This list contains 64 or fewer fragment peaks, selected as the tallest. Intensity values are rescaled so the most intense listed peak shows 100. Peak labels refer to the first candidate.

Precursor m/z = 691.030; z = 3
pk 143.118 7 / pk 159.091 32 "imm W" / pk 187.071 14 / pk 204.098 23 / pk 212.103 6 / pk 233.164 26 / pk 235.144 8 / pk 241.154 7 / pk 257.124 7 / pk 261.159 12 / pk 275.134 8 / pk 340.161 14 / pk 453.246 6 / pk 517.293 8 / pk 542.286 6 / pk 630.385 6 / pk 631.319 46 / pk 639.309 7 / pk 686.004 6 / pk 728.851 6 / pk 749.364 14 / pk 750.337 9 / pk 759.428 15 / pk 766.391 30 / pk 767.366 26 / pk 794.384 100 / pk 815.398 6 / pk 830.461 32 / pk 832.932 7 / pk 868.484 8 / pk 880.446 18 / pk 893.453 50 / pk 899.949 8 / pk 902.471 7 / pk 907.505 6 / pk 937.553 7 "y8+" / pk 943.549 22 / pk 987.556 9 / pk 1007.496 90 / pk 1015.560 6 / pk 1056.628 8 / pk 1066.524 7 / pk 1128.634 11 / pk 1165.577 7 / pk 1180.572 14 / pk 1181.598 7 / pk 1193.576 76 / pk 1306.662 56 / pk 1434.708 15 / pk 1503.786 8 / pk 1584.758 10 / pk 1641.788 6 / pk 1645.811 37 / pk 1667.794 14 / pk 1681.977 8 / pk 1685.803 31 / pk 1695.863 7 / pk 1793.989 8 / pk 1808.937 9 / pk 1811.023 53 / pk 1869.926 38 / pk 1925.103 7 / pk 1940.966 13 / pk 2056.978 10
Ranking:
1) (cam)-VYIGSFWSHPLLIPDNR, speculative, 20%
2) VYIGSFWSH(cam)PLLIPDNR, speculative, 20%

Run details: Sample: Homo sapiens. The sample: material: kidney glomeruli (laser-microdissected, FFPE biopsy); clinical group: membranous nephropathy. The proteins were cleaved with trypsin. Acquisition instrument: Q Exactive.